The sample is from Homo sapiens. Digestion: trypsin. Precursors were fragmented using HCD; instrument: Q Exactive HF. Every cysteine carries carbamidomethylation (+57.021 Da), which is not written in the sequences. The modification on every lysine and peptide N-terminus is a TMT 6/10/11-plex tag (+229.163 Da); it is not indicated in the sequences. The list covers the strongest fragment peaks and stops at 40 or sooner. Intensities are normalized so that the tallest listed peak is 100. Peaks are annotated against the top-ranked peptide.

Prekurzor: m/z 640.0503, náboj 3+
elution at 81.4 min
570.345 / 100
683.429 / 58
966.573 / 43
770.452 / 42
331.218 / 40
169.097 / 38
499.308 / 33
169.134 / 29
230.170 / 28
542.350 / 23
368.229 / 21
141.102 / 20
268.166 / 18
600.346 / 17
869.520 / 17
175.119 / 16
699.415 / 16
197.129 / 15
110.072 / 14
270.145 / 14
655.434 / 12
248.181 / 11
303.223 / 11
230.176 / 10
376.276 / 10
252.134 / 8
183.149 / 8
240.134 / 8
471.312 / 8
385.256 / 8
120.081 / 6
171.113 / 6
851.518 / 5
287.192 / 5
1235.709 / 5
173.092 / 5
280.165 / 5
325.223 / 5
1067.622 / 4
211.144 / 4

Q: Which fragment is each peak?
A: 175.119 y1; 385.256 y3; 600.346 y5; 699.415 y6; 770.452 y7; 869.520 y8; 966.573 y9; 1067.622 y10; 1235.709 y12; 331.218 b1; 499.308 b3; 570.345 b4; 683.429 b5; 851.518 b7; 368.229 y3-NH3; 303.223 a1; 471.312 a3; 542.350 a4; 655.434 a5; 141.102 internal-PA-CO; 169.097 internal-PA; 169.134 internal-PV-CO; 171.113 internal-VA; 173.092 internal-AT; 183.149 internal-IP-CO; 197.129 internal-PV; 211.144 internal-IP; 240.134 internal-PAA; 252.134 internal-PAT-H2O; 268.166 internal-PVA; 270.145 internal-PAT; 230.170 cleaved tag

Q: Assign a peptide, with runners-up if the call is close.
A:
#1 TPAAIPATPVAVSQPIR (confident)

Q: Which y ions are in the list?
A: y1, y3, y5, y6, y7, y8, y9, y10 and y12.

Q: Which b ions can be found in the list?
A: b1, b3, b4, b5 and b7.